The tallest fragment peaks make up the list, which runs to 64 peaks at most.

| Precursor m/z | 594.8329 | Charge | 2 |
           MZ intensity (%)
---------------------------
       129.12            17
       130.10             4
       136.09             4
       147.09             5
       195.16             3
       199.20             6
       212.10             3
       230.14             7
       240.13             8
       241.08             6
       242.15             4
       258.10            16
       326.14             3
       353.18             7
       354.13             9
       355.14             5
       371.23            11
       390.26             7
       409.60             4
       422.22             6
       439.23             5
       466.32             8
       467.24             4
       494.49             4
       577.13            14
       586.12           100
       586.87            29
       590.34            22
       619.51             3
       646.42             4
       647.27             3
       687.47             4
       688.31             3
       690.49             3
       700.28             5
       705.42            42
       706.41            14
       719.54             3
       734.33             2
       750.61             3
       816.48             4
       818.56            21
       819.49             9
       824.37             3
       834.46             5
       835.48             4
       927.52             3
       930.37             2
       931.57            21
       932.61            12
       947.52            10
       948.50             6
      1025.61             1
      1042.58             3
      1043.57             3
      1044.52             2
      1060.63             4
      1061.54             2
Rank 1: QELIDSISRK, probability 0.99
Precursor mass error: +0.2 ppm
Intensity explained: 63%
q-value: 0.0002
Species: Mus musculus
Observed mass: 1187.651 Da
Residues the ladder does not order: S6-I7, S8-R9
Fragment matches: y1 147.09, y3 390.26, y5 590.34, y6 705.42, y7 818.56, y8 931.57, y9 1060.63, b2 258.10, b3 371.23, y1-H2O 129.12, y6-H2O 687.47, b2-H2O 240.13, b3-NH3 354.13, b9-NH3 1025.61, a2 230.14, p-H2O++ 586.12, y6 iso1 706.41, y7 iso1 819.49, y8 iso1 932.61, y9 iso1 1061.54

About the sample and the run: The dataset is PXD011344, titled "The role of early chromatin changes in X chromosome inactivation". The sample originates from Mus musculus. The sample: strain: TX1072 female embryonic stem cell line or derived clone; material: embryonic stem cell nuclear extract; extract: anti-FLAG immunoprecipitation, on-bead digest. Proteolytic enzyme: trypsin. These are HCD spectra acquired on Orbitrap Fusion. MS2 resolution: low (0.5 m/z tolerance).